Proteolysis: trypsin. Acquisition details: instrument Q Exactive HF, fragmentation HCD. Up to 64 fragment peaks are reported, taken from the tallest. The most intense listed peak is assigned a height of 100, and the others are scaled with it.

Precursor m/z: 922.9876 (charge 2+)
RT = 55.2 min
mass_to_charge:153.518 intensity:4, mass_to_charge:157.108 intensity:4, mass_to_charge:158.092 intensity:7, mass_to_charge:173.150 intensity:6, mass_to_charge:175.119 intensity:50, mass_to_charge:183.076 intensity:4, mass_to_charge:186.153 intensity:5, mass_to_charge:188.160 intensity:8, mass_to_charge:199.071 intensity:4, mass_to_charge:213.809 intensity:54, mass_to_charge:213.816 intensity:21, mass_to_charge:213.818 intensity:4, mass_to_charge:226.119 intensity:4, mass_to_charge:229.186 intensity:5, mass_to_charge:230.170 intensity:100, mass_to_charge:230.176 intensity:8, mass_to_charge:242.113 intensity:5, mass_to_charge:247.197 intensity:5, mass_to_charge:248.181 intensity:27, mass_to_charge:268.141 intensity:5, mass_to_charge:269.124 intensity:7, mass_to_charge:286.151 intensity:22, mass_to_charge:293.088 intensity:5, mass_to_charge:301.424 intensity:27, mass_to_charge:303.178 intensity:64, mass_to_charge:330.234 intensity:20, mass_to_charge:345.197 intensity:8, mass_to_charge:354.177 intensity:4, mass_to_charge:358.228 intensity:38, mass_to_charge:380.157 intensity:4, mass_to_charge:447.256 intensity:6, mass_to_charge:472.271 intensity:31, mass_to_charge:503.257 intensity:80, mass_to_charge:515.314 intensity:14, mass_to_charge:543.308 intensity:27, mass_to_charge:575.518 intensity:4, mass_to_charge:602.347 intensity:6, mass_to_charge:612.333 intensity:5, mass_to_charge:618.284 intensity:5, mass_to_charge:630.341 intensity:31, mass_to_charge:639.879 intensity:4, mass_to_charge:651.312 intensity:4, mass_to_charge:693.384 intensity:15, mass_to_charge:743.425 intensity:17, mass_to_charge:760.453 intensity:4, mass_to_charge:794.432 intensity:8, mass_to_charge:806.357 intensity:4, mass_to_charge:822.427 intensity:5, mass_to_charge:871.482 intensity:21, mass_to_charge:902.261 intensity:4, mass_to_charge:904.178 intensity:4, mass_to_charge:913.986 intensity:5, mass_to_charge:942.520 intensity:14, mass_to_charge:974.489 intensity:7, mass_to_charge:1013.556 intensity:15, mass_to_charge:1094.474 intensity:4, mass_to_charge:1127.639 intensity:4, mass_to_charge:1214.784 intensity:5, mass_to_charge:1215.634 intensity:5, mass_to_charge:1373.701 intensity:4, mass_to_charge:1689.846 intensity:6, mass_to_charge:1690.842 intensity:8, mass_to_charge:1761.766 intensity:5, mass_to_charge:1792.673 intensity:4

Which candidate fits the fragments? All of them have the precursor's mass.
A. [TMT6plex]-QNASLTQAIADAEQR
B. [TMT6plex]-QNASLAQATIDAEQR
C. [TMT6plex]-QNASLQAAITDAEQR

Choice C, [TMT6plex]-QNASLQAAITDAEQR. The number of matched b and y ions is 11 for A, 13 for B and 15 for C.

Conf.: secure, 99%
Peak identities: 230.17 (whole tag), 503.26 (y4), 303.18 (y2), 175.12 (y1), 358.23 (b1), 472.27 (b2), 630.34 (b4), 543.31 (b3), 286.15 (y2-NH3), 871.48 (b6), 330.23 (a1), 743.43 (b5), 1013.56 (b8), 942.52 (b7), 515.31 (a3), 158.09 (y1-NH3), 974.49 (y9), 602.35 (a4), 612.33 (b4-H2O), 913.99 (precursor-H2O++), 1215.63 (y11), 618.28 (y5), 157.11 (y1-H2O), 1373.70 (y13)